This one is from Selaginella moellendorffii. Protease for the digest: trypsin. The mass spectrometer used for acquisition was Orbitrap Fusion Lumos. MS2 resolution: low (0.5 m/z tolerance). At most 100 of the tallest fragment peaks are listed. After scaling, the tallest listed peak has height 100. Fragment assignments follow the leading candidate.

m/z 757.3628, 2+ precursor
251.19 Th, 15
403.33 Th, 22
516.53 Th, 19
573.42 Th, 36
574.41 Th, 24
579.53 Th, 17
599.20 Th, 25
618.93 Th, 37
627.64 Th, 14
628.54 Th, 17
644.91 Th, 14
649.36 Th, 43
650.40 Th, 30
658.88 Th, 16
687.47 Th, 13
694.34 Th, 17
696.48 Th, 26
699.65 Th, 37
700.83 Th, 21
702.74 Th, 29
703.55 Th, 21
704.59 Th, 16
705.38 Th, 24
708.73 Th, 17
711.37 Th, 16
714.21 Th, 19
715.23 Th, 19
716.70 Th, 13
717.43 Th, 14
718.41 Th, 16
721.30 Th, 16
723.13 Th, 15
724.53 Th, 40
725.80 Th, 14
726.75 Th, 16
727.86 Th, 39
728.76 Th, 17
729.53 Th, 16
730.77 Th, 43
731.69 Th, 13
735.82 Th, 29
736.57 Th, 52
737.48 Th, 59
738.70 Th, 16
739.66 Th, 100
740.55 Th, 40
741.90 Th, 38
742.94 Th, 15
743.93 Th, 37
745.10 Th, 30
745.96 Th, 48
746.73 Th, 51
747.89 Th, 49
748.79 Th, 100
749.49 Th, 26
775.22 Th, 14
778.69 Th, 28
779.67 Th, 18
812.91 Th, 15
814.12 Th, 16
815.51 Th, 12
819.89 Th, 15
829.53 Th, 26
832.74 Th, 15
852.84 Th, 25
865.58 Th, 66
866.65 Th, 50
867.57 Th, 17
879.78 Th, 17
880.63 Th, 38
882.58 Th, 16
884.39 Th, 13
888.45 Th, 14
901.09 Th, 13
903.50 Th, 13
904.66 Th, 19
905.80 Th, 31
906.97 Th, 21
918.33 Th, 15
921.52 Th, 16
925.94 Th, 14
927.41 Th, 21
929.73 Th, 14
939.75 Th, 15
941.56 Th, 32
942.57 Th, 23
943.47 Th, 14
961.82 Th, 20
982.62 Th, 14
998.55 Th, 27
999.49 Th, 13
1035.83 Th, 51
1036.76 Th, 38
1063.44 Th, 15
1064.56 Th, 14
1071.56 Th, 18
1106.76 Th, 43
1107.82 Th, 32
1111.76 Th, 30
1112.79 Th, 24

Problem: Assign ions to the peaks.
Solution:
y3 +VER 403.33
y4 +I 516.53
y5 +G 573.42
y6 +Y 736.57
y7 +E 865.58
y9 +GL 1035.83
y10 +A 1106.76
b6 649.36
b8 +EY 941.56
b9 +G 998.55
b10 +I 1111.76
a2 251.19
prec-18^2 748.79
b8 iso1 942.57
b9 iso1 999.49
y9 iso1 1036.76
y10 iso1 1107.82
b10 iso1 1112.79

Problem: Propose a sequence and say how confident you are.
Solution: DYEAGLEYGIVER
Estimated confidence: 99%
Could also be: none